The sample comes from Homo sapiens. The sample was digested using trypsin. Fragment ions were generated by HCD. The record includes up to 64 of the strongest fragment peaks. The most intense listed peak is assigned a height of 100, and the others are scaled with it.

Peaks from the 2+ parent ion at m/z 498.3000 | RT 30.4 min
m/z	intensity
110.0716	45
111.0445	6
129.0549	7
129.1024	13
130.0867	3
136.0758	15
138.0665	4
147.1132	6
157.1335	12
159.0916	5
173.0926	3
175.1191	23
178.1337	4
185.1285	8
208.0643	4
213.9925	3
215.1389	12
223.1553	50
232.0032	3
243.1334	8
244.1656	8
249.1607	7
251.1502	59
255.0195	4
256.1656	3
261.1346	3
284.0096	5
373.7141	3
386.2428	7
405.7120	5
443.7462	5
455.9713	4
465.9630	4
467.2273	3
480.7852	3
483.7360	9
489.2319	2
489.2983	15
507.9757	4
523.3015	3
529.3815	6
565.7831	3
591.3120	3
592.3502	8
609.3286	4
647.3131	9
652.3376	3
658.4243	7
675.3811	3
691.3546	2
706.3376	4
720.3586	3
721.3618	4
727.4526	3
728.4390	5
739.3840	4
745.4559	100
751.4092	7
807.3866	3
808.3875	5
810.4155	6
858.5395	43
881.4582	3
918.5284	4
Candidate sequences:
- HLSELLKR (0.90)
Molecular formula: C44H78N14O12; Error: -6.9 ppm; Intensity explained: 60%; Backbone bonds with an ion: 5 of 7; Protein match: Origin recognition complex subunit 4 (ORC4, O43929); Residues: 46-53; Taxon: Homo sapiens
Annotated peaks:
y(6): 745.4559
b(2): 251.1502
a(2): 223.1553
imm(H): 110.0716
y(7): 858.5395
y(1): 175.1191
precursor-H2O++: 489.2983
int EL-CO: 215.1389
int EL: 243.1334
y(5): 658.4243
y(4): 529.3815
b(4): 467.2273
y(6)-H2O: 727.4526
b(6)-H2O: 675.3811